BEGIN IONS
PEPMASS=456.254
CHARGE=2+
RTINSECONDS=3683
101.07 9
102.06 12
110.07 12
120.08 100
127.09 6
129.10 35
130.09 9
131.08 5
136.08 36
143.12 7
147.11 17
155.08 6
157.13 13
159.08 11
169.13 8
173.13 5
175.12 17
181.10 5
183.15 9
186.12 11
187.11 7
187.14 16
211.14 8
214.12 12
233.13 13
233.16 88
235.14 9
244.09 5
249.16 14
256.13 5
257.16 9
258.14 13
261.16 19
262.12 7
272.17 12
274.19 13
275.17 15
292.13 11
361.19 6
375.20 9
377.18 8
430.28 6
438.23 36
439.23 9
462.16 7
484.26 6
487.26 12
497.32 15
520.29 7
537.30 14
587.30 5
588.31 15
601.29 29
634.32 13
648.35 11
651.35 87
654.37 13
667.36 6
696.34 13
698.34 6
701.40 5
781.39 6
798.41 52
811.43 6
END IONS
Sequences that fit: {"LFNVYQK": "almost certain, 99%"}
Intensity explained: 61%
Backbone bonds with an ion: 6 of 6
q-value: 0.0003
Neutral mass: 910.493 Da
Stretches of unproven order: none
Peak labels: 101.07 Q immonium | 120.08 F immonium | 129.10 y1-H2O+ | 130.09 y1-NH3+ | 136.08 Y immonium | 147.11 y1+ | 186.12 int. NV-CO | 214.12 int. NV | 233.16 a2+ | 257.16 y2-H2O+ | 258.14 y2-NH3+ | 261.16 b2+ | 275.17 y2+ | 292.13 int. YQ | 361.19 int. FNV | 375.20 b3+ | 377.18 int. NVY | 438.23 y3+ | 537.30 y4+ | 634.32 y5-NH3+ | 651.35 y5+ | 781.39 y6-NH3+ | 798.41 y6+

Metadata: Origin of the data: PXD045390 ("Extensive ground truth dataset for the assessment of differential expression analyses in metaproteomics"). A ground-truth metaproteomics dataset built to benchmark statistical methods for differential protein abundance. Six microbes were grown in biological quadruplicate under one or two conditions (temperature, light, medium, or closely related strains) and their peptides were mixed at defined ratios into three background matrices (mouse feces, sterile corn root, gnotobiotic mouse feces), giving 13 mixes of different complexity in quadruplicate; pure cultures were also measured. The digest was prepared with trypsin. The measurements used Orbitrap Exploris 480 as the mass spectrometer and HCD for fragmentation.